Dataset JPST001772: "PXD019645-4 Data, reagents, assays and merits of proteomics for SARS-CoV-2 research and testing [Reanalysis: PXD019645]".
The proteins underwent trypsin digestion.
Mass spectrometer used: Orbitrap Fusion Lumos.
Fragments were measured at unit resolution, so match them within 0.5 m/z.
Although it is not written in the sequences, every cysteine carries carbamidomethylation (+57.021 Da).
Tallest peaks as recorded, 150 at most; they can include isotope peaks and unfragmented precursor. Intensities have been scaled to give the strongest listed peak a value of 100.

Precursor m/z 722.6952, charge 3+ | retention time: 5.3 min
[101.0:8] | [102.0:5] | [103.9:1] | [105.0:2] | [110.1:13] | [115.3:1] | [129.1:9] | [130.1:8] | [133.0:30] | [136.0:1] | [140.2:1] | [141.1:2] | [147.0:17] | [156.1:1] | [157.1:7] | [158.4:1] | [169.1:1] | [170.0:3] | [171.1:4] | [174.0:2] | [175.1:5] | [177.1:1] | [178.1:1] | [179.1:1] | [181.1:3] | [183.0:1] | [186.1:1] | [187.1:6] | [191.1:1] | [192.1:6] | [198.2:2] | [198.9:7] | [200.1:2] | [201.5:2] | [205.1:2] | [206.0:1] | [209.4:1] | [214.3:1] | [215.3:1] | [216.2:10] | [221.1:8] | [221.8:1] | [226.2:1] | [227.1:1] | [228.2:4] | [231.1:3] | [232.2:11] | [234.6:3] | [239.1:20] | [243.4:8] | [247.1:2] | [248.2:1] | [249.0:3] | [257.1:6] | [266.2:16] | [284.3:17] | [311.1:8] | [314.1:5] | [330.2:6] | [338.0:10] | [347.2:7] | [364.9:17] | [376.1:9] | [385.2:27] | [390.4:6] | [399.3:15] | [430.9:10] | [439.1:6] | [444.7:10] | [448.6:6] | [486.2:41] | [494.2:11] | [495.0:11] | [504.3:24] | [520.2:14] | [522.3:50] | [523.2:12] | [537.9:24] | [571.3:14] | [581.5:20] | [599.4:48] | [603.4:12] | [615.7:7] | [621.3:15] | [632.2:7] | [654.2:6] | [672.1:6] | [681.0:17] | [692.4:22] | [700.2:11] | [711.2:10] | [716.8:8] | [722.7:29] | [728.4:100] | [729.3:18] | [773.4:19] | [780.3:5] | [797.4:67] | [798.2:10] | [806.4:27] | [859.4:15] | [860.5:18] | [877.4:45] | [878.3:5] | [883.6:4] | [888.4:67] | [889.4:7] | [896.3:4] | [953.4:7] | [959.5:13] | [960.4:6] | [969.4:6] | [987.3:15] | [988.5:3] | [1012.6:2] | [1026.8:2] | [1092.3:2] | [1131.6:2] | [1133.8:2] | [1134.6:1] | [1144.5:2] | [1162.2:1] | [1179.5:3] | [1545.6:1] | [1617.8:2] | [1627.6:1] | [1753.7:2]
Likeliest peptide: RVTELECVSSQANAVHTHK
Chance of being right: 99%
PTMs: only the fixed ones
Precursor mass error: -0.5 ppm
Explained intensity: 60%
Cleavages seen: 13 of 18
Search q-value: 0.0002
Order not fixed by the main ion series: R1-E4, S9-Q11
Peak annotations:
728.4,b6+
888.4,b7+
522.3,y4+
599.4,b5+
877.4,y8+
486.2,b4+
806.4,y7+
385.2,y3+
504.3,y4-H2O+
537.9,b9++ or y10-H2O++
692.4,y6+
581.5,b10++ or y11-H2O++
239.1,b2-NH3+
773.4,b14++
729.3,b6+ 13C
284.3,y2+
364.9,b6++ or y10+++
147.0,y1+
681.0,b12++
266.2,y2-H2O+
987.3,b8+
621.3,y5+
859.4,y8-H2O+
110.1,imm. H
959.5,a8+
523.2,y4+ 13C
603.4,y5-H2O+
494.2,b8++ or y9-H2O++
444.7,b7++
311.1,y5++
716.8,prec-H2O+++
889.4,b7+ 13C
439.1,y8++
969.4,b8-H2O+
878.3,y8+ 13C
228.2,a2+
1179.5,y11+